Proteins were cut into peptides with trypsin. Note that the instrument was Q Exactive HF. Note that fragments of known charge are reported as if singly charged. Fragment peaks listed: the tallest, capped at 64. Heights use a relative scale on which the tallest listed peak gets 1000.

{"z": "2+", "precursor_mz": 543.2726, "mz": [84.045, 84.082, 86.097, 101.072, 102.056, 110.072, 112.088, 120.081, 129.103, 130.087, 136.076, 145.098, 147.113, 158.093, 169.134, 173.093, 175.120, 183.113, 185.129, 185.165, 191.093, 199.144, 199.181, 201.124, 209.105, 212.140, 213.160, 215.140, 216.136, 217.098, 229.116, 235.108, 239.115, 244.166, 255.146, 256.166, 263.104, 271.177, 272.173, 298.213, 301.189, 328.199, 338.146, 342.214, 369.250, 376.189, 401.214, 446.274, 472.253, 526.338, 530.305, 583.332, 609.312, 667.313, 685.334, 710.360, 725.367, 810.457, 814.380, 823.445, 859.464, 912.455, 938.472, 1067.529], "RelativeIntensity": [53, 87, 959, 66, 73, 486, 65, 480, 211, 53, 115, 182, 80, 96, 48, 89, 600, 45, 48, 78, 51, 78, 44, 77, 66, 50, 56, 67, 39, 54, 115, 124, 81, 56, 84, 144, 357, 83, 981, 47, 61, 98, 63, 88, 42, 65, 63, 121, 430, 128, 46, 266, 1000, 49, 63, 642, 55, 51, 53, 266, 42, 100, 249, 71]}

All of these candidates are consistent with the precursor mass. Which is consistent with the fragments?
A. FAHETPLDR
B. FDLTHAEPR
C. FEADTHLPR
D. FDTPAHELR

Choice B, FDLTHAEPR.

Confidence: very high
Peak assignments:
84.05 → immonium E-18
86.10 → immonium L/I
102.06 → immonium E
110.07 → immonium H
112.09 → immonium R-17
120.08 → immonium F
158.09 → y1-17
175.12 → y1
209.11 → int(HA)
215.14 → int(LT)
235.11 → a2
239.12 → int(TH)
255.15 → y2-17
263.10 → b2
272.17 → y2
338.15 → int(HAE)
376.19 → b3
401.21 → y3
472.25 → y4
609.31 → y5
685.33 → b6
710.36 → y6
814.38 → b7
823.45 → y7
938.47 → y8